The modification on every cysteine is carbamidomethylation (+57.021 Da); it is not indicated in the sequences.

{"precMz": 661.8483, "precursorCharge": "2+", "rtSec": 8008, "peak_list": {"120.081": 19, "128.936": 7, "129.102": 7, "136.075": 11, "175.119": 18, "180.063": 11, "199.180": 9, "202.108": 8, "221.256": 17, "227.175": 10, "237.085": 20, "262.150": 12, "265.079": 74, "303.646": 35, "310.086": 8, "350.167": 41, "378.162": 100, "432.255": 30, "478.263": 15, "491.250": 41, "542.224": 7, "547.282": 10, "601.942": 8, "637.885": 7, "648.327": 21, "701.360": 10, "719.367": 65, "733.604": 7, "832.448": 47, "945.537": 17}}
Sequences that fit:
1) LETFDLLRCR, probability 60%
2) SRSRSTNTAVSR as its M+1 isotope, probability 20%
Observed mass: 1321.682 Da
Annotation for the first candidate:
F immonium: 120.081
y1: 175.119
b4: 491.250
b6-H2O: 701.360
b6: 719.367
b7: 832.448

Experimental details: The study covers Caenorhabditis elegans and Homo sapiens. The digestion used trypsin. Acquisition: HCD on Q Exactive HF.